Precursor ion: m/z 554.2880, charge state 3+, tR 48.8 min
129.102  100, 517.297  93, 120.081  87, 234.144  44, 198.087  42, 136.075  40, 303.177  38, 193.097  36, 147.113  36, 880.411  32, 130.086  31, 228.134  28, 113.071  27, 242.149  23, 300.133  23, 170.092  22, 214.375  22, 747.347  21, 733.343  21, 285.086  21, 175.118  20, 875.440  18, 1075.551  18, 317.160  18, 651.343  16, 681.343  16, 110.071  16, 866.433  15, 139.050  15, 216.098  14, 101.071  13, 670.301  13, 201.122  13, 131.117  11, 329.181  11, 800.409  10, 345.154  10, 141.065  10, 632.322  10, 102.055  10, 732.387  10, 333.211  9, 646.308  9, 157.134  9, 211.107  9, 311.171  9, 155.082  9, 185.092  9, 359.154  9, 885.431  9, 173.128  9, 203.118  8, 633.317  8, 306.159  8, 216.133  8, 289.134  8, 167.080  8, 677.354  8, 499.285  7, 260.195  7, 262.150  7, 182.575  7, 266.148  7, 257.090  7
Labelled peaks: {"y1 +K": 147.113, "y2 +S": 234.144, "y3 +V": 333.211, "y5 +PS": 517.297, "y6 +D": 632.322, "y7 +D": 747.347, "y8 +K": 875.440, "y10 +SL": 1075.551, "y13(2+) +FIQ": 732.387, "b1 +[+26.0157]-N": 141.065, "b2 +G": 198.087, "b3 +F": 345.154, "y1-H2O": 129.102, "y1-NH3": 130.086, "y2-H2O": 216.133, "y5-H2O": 499.285, "a1": 113.071, "a2": 170.092, "a3": 317.160, "internal PS-H2O": 167.080, "internal SL-CO": 173.128, "internal PS": 185.092, "internal SL": 201.122, "internal QS": 216.098, "internal IQ": 242.149, "internal IQS-H2O": 311.171, "internal IQS": 329.181, "internal KDD": 359.154, "immonium Q": 101.071, "immonium F": 120.081}
Match: [+26.0157]-NGFIQSLKDDPSVSK (90%)
Mods: an acetaldehyde adduct on the N-terminus
Calculated mass: 1659.8468 Da
Precursor mass error: -2.8 ppm
Share of listed intensity explained: 59%
Bonds covered: 11 of 14
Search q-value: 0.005
From protein: Immunoglobulin G-binding protein A (spa, P38507)
Protein positions: 297-311
Protein's organism: Staphylococcus aureus

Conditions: Sampled organism(s): Mus musculus. The sample: strain: Fh1-/- clone 1 cell line; material: cells; genotype: Fh1 knockout; time: 48 hours culture; extract: RIME immunoprecipitation, on-bead tryptic digest. Protein cleavage by trypsin. Instrument = Q Exactive HF; fragmentation = HCD.